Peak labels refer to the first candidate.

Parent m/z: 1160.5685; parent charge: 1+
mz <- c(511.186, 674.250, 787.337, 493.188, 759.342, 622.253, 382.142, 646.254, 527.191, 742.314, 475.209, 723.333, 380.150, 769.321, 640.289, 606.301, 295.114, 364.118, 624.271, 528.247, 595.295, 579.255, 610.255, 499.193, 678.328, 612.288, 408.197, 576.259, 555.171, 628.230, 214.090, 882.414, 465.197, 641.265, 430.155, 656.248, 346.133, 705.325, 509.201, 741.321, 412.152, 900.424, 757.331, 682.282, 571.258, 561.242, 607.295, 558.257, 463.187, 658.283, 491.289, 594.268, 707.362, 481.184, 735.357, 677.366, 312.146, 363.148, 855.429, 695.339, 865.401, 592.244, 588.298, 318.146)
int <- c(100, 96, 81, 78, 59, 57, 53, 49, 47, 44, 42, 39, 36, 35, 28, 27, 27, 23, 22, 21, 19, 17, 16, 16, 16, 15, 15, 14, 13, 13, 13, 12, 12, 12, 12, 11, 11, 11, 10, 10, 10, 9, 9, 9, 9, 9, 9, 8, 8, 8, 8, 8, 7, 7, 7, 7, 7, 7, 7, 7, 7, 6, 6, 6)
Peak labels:
ion	m/z
b2	295.114
b3	382.142
b4	511.186
b5	674.250
b6	787.337
b7	900.424
b3-CH4SO	318.146
b4-H2O	493.188
b5-CH4SO	610.255
b5-H2O	656.248
b6-CH4SO	723.333
b6-H2O	769.321
b7-H2O	882.414
a5	646.254
a6	759.342
int M(ox)SE	364.118
int SEY	380.150
Candidate peptides: {"FM(ox)SEYLIEL": "99%"}
PTMs: oxidation on M2
Error: +12.2 ppm
Explained intensity: 52%
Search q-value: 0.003
From protein: Tudor domain-containing protein 7 (TDRD7, Q8NHU6)
Position in protein: 1086-1094
Precursor neutral mass: 1159.561 Da

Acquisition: In terms of species, the sample is from Homo sapiens. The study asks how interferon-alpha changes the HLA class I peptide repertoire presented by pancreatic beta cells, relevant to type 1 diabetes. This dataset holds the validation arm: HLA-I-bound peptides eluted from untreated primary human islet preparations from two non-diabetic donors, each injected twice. Islets lysed by bead beating in IGEPAL buffer; HLA-I complexes immunoprecipitated with W6/32 beads, peptides acid-eluted, 5 kDa filtered, C18 cleaned; nanoElute Aurora C18 60 min gradient on timsTOF SCP, DDA-PASEF. Protease: none. MS used: timsTOF SCP.